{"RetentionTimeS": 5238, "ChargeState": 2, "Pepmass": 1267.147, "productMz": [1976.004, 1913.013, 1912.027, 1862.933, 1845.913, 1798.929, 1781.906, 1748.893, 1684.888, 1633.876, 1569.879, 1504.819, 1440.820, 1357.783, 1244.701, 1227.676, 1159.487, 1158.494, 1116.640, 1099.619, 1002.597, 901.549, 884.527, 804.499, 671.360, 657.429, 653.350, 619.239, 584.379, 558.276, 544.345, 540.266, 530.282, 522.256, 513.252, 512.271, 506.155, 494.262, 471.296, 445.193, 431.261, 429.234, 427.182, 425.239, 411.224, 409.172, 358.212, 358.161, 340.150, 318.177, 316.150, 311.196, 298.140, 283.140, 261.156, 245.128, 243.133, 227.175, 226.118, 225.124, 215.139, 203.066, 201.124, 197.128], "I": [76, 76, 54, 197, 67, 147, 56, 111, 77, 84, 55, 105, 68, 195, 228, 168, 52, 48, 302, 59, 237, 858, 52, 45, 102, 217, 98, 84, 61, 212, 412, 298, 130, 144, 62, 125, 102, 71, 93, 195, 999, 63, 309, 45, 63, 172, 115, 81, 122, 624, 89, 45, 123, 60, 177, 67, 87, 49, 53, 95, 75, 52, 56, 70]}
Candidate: ELDSLLNDEM[Oxidation]LQNTPFLILGNK, 0.99
Elemental formula: C111H181N27O38S
Share of listed intensity explained: 87%
Precursor neutral mass: 2532.279 Da
Order taken from the database: E1-L2, D8-E9, N21-K22
Fragment ions: int(SL) 201.124 | int(DS) 203.066 | a2 215.139 | b2-H2O 225.124 | int(LL) 227.175 | b2 243.133 | int(PF) 245.128 | y2 261.156 | int(LDS-H2O) 298.140 | int(LDS) 316.150 | y3 318.177 | b3-H2O 340.150 | b3 358.161 | int(PFL) 358.212 | b4-H2O 427.182 | int(LDSL) 429.234 | y4 431.261 | b4 445.193 | int(PFLI) 471.296 | int(NDEM[Oxidation]) 506.155 | a5 530.282 | b5-H2O 540.266 | y5 544.345 | b5 558.276 | int(PFLIL) 584.379 | b6-H2O 653.350 | y6 657.429 | b6 671.360 | y7 804.499 | y8-NH3 884.527 | y8 901.549 | y9 1002.597 | y10-NH3 1099.619 | y10 1116.640 | b10-H2O 1158.494 | b10-NH3 1159.487 | y11-NH3 1227.676 | y11 1244.701 | y12 1357.783 | y13-CH4SO 1440.820 | y13 1504.819 | y15-CH4SO 1684.888 | y15 1748.893 | y16-CH4SO 1798.929 | y16-NH3 1845.913 | y16 1862.933 | y17-CH4SO 1912.027 | y17 1976.004

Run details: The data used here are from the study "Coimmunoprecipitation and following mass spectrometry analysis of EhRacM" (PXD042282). Sample species: Entamoeba histolytica HM-1:IMSS. Experimental condition: strain: HM-1:IMSS; material: trophozoites; genotype: empty vector (pEhEx-HA mock); treatment: DSP crosslinking; medium: BIS medium; extract: anti-HA co-immunoprecipitation eluate. The proteins underwent trypsin digestion. The peptides were measured on Orbitrap Fusion Lumos.